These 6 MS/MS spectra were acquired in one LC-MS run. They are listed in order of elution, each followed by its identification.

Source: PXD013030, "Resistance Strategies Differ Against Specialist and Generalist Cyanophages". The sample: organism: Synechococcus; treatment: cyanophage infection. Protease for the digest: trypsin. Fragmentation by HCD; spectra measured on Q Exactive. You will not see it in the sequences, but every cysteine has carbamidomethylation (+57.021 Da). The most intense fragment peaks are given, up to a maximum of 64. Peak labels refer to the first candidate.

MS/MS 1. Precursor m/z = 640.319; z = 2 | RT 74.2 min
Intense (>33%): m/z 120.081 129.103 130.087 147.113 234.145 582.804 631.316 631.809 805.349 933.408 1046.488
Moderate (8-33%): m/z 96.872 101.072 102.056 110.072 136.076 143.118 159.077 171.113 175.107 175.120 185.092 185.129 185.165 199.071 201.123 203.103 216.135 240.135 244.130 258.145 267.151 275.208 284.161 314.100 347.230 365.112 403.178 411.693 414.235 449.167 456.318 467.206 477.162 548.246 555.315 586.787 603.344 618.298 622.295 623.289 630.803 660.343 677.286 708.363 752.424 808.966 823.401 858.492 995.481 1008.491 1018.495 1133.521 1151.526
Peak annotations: 147.113 y1+ | 234.145 y2+ | 347.230 y3+ | 603.344 y5+ | 1008.491 y8+ | 582.804 y9++ | 548.246 b4+ | 677.286 b5+ | 805.349 b6+ | 403.178 b6++ | 933.408 b7+ | 467.206 b7++ | 1046.488 b8+ | 1133.521 b9+ | 129.103 y1-H2O+ | 130.087 y1-NH3+ | 216.135 y2-H2O+ | 1018.495 a8+ | 631.316 precursor-H2O++ | 631.809 precursor-NH3++ | 201.123 int(LS) | 101.072 immonium Q | 102.056 immonium E | 120.081 immonium F
Sequences that fit:
1. DREFEQQLSK [99%]
Chemical formula: C54H86N16O20; Intensity explained: 62%

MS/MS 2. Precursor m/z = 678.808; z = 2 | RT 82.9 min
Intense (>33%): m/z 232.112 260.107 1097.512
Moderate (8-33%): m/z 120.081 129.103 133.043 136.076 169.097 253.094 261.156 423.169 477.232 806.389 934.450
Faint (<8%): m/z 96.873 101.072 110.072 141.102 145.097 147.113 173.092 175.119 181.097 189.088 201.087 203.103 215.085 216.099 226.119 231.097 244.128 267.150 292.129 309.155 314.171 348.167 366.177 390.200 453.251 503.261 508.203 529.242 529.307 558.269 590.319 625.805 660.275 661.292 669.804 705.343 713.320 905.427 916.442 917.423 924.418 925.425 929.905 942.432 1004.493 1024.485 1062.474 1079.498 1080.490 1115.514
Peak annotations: 147.113 y1+ | 261.156 y2+ | 390.200 y3+ | 477.232 y4+ | 590.319 y5+ | 705.343 y6+ | 806.389 y7+ | 934.450 y8+ | 1097.512 y9+ | 260.107 b2+ | 423.169 b3+ | 129.103 y1-H2O+ | 244.128 y2-NH3+ | 916.442 y8-H2O+ | 917.423 y8-NH3+ | 1079.498 y9-H2O+ | 1080.490 y9-NH3+ | 133.043 a1+ | 232.112 a2+ | 669.804 precursor-H2O++ | 292.129 int(YQ) | 508.203 int(YQTD) | 101.072 immonium Q | 136.076 immonium Y
Sequences that fit:
1. CVYQTDISENK [99%]
Chemical formula: C56H89N15O22S; Intensity explained: 64%

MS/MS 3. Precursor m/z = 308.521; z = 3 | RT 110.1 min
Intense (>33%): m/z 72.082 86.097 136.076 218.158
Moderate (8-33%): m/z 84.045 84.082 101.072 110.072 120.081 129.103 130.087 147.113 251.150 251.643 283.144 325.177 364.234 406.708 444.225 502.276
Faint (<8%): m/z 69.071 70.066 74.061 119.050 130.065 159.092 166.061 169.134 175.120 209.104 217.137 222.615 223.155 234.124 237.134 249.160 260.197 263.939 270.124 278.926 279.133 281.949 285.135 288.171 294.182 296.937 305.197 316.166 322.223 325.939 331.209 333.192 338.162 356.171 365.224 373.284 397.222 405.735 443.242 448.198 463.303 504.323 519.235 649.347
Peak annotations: 147.113 y1+ | 74.061 y1++ | 333.192 y2+ | 405.735 y6++ | 251.150 b2+ | 364.234 b3+ | 463.303 b4+ | 129.103 y1-H2O+ | 130.087 y1-NH3+ | 316.166 y2-NH3+ | 443.242 y3-H2O+ | 444.225 y3-NH3+ | 222.615 y3-NH3++ | 397.222 y6-NH3++ | 223.155 a2+ | 72.082 immonium V | 84.045 immonium Q-NH3 | 84.082 immonium K-NH3 | 86.097 immonium L/I | 101.072 immonium Q | 110.072 immonium H | 159.092 immonium W
Sequences that fit:
1. LHLVQWK [99%]
Chemical formula: C45H70N12O9; Intensity explained: 56%

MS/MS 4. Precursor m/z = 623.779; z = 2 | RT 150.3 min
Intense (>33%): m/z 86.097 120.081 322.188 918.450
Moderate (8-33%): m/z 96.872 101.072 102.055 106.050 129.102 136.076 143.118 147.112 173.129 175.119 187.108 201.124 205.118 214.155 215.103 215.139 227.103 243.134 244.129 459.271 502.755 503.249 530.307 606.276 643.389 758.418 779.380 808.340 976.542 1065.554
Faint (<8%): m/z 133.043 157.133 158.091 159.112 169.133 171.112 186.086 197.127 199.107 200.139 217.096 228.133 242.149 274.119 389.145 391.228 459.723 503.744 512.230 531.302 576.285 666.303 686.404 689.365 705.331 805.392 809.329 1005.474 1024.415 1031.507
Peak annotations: 106.050 y1+ | 205.118 y2+ | 243.134 b2+ | 606.276 b5+ | 808.340 b7+ | 187.108 y2-H2O+ | 1024.415 b9-H2O+ | 215.139 a2+ | 86.097 immonium L/I | 102.055 immonium E | 120.081 immonium F | 136.076 immonium Y
Sequences that fit:
1. LEAEYSDFSVS [99%]
Chemical formula: C55H79N11O22; Intensity explained: 31%
Probable co-eluting peptide: DVICDLAGQVR (2+, m/z 623.32): 175.119 y1+ | 215.103 b2+ | 459.271 y4+ | 530.307 y5+ | 643.389 y6+ | 758.418 y7+ | 918.450 y8+

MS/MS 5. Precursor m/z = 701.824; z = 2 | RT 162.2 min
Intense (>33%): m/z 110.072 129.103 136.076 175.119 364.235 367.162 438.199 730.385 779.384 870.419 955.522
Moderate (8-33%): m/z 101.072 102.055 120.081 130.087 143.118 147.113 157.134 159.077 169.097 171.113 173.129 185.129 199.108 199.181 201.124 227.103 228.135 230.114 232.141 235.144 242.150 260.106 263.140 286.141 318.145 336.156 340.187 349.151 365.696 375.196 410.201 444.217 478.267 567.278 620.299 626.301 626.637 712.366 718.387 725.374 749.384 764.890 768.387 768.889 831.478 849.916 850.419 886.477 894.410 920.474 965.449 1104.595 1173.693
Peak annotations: 175.119 y1+ | 779.384 y6+ | 894.410 y7+ | 965.449 y8+ | 367.162 b4+ | 438.199 b5+ | 349.151 b4-H2O+ | 410.201 a5+ | 230.114 int(TGA) | 101.072 immonium Q | 136.076 immonium Y
Sequences that fit:
1. (pyro)-QPTGAADPASYWR [90%]
Chemical formula: C63H87N17O20; Intensity explained: 28%

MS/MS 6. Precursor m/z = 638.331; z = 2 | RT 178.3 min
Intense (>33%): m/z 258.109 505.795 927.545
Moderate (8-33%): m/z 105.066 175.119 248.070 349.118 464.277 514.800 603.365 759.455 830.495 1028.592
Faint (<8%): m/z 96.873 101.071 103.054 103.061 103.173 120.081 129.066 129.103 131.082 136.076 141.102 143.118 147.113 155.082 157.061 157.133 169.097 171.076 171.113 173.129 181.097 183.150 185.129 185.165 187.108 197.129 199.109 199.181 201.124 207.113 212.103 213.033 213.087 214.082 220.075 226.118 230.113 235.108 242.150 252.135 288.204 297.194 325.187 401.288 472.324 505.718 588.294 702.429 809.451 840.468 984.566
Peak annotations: 175.119 y1+ | 288.204 y2+ | 401.288 y3+ | 472.324 y4+ | 603.365 y5+ | 702.429 y6+ | 759.455 y7+ | 830.495 y8+ | 927.545 y9+ | 464.277 y9++ | 1028.592 y10+ | 514.800 y10++ | 248.070 b2+ | 349.118 b3+ | 505.795 y10-H2O++ | 220.075 a2+ | 101.071 int(AG-CO) | 129.066 int(AG) | 141.102 int(PA-CO) | 157.133 int(AL-CO) | 169.097 int(PA) | 171.113 int(TP-CO) | 181.097 int(TP-H2O) | 185.129 int(AL) | 199.109 int(TP) | 226.118 int(PAG) | 325.187 int(PAGV)
Sequences that fit:
1. SCTPAGVMALLR [99%]
Chemical formula: C53H94N16O16S2; Intensity explained: 68%